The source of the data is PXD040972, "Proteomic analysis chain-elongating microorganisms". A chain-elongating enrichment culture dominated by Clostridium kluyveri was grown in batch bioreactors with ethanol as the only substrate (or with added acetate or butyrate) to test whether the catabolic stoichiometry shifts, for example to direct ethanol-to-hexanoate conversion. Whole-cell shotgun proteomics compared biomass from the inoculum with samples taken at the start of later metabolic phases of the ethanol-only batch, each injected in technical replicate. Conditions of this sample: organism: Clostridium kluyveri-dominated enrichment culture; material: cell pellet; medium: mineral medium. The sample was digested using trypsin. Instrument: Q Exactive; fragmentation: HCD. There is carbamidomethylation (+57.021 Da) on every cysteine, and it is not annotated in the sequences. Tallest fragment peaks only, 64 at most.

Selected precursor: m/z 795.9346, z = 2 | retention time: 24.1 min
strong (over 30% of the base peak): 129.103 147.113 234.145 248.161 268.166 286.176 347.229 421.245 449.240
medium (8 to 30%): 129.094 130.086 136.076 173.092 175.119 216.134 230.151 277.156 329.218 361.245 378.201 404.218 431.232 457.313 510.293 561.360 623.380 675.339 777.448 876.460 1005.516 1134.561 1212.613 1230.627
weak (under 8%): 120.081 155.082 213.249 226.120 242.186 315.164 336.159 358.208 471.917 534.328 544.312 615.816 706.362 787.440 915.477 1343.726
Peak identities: 147.11 (y1 +K), 248.16 (y2 +T), 361.25 (y3 +I), 561.36 (y5 +TV), 876.46 (y8 +AED), 1005.52 (y9 +E), 1134.56 (y10 +E), 675.34 (y12(2+) +SK), 242.19 (b2 +KL), 329.22 (b3 +S), 457.31 (b4 +K), 915.48 (b8), 1230.63 (b11 +DTV), 615.82 (b11(2+)), 1343.73 (b12 +I), 129.10 (y1-H2O), 130.09 (y1-NH3), 230.15 (y2-H2O), 449.24 (b8-H2O(2+)), 1212.61 (b11-H2O)
Peptide: KLSKEEAEDTVITK, 99%
Modified residues: none
Formula: C68H119N17O26
Calculated mass: 1589.8512 Da
Explained intensity: 45%
Cleavages seen: 10 of 13
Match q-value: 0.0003
Measured neutral mass: 1589.855 Da
Order taken from the database: K1-L2, A7-E8, T10-V11